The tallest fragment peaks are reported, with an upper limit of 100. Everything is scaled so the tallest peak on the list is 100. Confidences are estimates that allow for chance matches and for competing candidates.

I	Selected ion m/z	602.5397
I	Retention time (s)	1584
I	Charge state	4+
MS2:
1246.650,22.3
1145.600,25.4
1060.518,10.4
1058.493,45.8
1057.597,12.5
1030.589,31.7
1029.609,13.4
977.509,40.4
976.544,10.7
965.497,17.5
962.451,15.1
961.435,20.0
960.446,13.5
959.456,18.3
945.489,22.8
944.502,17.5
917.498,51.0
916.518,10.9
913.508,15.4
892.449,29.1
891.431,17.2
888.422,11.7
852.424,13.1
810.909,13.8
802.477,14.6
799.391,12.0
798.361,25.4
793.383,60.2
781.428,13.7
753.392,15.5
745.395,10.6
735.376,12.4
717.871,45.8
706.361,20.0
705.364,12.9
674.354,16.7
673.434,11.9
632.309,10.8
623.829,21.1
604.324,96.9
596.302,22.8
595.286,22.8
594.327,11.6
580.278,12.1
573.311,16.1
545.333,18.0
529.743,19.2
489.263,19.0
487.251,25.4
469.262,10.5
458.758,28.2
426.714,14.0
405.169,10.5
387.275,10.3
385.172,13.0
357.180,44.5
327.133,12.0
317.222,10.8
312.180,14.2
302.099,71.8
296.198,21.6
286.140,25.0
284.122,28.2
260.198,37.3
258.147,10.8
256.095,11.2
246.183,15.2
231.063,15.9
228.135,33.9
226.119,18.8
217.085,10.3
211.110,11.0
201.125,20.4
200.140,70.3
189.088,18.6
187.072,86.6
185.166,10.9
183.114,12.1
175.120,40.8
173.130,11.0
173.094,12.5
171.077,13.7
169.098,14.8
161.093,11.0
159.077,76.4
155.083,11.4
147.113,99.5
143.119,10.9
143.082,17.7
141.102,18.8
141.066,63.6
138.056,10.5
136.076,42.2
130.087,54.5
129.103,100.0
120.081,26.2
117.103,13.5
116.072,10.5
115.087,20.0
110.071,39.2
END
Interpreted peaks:
110.071 immonium H
120.081 immonium F
136.076 immonium Y
175.120 y1+
183.114 b2-NH3+
200.140 b2+
312.180 y2+
426.714 b8++
529.743 y8++
580.278 y9++
595.286 b5+
596.302 y4+
798.361 y6+
852.424 b8+
961.435 y7+
965.497 b9+
1058.493 y8+
First choice: KAEEHLSGLPADTPYSDFHHR (0.99)
Mods: none
Formula: C106H155N31O34
Calculated mass: 2406.1353 Da
Precursor error: -2.3 ppm
Matched intensity: 18%
Observed mass: 2406.130 Da

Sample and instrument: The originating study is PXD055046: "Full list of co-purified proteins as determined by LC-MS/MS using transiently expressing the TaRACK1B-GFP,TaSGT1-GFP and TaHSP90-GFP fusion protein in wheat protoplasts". The biological source of the sample is Triticum aestivum. The sample: material: protoplasts; genotype: transient expression of TaSGT1-GFP; treatment: bait TaSGT1-GFP; time: 16 h after transfection; extract: immunoprecipitation eluate. The digest was prepared with trypsin. Which fragmentation method? HCD.